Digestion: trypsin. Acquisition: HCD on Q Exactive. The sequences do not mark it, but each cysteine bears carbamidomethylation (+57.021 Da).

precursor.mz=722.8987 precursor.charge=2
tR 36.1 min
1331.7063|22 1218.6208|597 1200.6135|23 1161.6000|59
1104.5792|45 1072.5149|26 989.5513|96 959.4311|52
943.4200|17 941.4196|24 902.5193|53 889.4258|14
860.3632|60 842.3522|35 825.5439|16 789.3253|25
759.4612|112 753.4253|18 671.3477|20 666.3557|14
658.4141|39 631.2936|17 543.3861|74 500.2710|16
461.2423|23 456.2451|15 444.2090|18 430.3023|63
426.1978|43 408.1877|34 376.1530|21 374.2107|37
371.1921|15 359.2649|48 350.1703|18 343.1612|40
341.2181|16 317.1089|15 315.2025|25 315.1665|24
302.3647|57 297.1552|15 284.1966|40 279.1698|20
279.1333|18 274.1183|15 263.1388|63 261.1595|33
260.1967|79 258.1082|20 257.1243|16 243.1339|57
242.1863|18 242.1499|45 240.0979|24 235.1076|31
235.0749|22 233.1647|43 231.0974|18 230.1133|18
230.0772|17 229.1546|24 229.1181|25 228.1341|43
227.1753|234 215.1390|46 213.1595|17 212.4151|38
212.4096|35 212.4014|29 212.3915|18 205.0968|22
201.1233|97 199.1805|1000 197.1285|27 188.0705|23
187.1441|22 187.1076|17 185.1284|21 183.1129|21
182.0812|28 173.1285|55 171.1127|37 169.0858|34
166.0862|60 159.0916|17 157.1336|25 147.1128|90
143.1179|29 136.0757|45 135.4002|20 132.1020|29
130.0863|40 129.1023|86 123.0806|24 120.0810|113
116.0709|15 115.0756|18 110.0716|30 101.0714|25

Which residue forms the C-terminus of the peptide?
Lysine (K).

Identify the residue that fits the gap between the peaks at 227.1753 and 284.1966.
The residue matching the gap of 57.0213 is glycine (G), residue mass 57.0215.

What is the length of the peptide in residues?
Number of residues: 14.

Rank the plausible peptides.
{"LIGGDSE(+14.02)TDLAVLK": "highly likely, 90%"}

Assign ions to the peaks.
147.1128 -> y1 | 260.1967 -> y2 | 359.2649 -> y3 | 430.3023 -> y4 | 543.3861 -> y5 | 658.4141 -> y6 | 759.4612 -> y7 | 902.5193 -> y8 | 989.5513 -> y9 | 1104.5792 -> y10 | 1161.6000 -> y11 | 1218.6208 -> y12 | 1331.7063 -> y13 | 666.3557 -> y13(2+) | 227.1753 -> b2 | 284.1966 -> b3 | 341.2181 -> b4 | 456.2451 -> b5 | 129.1023 -> y1-18 | 130.0863 -> y1-17 | 242.1863 -> y2-18 | 1200.6135 -> y12-18 | 199.1805 -> a2 | 143.1179 -> int. IG-28 | 157.1336 -> int. LA-28 | 171.1127 -> int. IG | 185.1284 -> int. LA | 201.1233 -> int. DL-28 | 213.1595 -> int. VL | 228.1341 -> int. IGG | 229.1181 -> int. DL | 230.0772 -> int. GGD | 231.0974 -> int. SE(+14.02) | 317.1089 -> int. GGDS | 343.1612 -> int. IGGD

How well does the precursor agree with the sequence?
The error is +0.5 ppm, given a calculated m/z of 722.8983.

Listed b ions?
b2, b3, b4 and b5.